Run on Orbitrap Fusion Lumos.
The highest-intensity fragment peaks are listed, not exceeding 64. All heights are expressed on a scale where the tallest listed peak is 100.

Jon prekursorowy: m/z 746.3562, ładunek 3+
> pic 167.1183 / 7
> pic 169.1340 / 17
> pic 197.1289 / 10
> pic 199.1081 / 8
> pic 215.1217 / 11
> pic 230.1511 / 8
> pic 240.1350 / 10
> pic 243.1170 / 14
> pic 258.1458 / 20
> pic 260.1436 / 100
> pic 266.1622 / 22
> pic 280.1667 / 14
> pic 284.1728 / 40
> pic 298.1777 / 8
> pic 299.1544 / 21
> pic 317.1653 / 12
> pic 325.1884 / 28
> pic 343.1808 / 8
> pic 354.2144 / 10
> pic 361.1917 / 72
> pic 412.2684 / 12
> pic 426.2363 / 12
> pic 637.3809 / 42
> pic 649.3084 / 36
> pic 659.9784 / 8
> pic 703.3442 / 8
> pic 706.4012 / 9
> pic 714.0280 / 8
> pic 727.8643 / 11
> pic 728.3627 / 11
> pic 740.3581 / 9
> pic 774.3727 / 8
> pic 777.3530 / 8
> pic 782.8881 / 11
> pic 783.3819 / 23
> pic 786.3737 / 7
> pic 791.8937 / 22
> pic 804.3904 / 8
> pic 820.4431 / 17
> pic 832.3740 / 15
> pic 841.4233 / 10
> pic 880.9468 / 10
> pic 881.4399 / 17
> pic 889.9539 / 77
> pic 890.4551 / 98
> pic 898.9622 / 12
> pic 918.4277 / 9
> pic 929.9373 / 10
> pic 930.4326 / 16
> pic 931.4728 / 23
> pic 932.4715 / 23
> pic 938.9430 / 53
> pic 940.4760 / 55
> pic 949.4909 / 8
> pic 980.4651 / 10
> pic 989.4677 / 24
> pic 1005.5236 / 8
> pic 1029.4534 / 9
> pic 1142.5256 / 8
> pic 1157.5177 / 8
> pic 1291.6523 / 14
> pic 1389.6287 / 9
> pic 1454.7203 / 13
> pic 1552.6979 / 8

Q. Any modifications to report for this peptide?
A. Yes, this peptide carries phosphorylation on S13.

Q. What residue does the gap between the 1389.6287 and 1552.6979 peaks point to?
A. Observed difference: 163.0692. Matching residue: tyrosine (Y). Residue mass: 163.0633.

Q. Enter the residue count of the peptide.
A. Residues: 18.

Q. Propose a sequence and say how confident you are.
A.
1. MKTPVQYSQQQNS[Phospho]PQKHK, firm

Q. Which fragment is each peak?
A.
mz,ion
260.14,b2
890.46,y15-H3PO4(2+) M+1
889.95,y15-H3PO4(2+)
361.19,b3
940.48,y16-H3PO4(2+)
938.94,y15(2+)
637.38,y5
284.17,y2
325.19,internal-PVQ
989.47,y16(2+)
266.16,y2-H2O
791.89,y13-H3PO4(2+)
820.44,y7-H3PO4
169.13,internal-PV-CO
930.43,y15-NH3(2+)
832.37,y13-NH3(2+)
280.17,internal-TPV-H2O
243.12,b2-NH3
1291.65,y11-H3PO4
1454.72,y12-H3PO4
412.27,y3
426.24,internal-TPVQ
728.36,y12-H3PO4(2+) M+1
727.86,y12-H3PO4(2+)
197.13,internal-PV
929.94,y15-H2O(2+)
841.42,y14-H3PO4(2+)
980.47,y16-H2O(2+)
354.21,internal-PQK
706.40,y6-H3PO4
1029.45,y8-NH3
740.36,precursor-H2O(3+)
918.43,y7
1389.63,y11
298.18,internal-TPV
703.34,internal-PVQYSQ
1157.52,y9-NH3
230.15,internal-KT
659.98,y16(3+)
199.11,internal-TP
1552.70,y12
786.37,y6-H2O